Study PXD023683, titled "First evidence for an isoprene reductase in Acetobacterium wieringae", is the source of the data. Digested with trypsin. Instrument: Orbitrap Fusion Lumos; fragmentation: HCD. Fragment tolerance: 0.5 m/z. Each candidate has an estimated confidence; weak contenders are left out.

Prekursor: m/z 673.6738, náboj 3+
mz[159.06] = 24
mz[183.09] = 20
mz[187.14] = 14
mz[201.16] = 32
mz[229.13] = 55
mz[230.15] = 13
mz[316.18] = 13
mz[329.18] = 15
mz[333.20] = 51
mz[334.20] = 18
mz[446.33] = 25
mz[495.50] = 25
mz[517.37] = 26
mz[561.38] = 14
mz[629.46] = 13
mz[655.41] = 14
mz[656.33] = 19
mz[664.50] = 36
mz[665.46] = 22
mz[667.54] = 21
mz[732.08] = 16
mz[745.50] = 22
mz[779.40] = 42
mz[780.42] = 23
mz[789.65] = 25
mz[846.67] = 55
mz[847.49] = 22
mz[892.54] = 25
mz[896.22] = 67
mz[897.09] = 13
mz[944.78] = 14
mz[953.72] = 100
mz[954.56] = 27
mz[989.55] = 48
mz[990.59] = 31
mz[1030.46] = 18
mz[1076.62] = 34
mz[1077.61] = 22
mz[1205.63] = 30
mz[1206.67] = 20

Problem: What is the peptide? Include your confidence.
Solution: IDVNDEKESPLDFALWK
Certainty: 0.99

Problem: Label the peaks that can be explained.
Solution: {"159.06": "imm W", "201.16": "a2", "229.13": "b2", "316.18": "y2-NH3", "333.20": "y2", "446.33": "y3", "495.50": "y8++", "517.37": "y4", "664.50": "y5", "667.54": "y11++", "732.08": "y12++", "779.40": "y6", "780.42": "y6 isotope", "789.65": "y13++", "846.67": "y14++", "892.54": "y7", "896.22": "y15++", "953.72": "y16++", "989.55": "y8", "990.59": "y8 isotope", "1030.46": "b9", "1076.62": "y9", "1077.61": "y9 isotope", "1205.63": "y10", "1206.67": "y10 isotope"}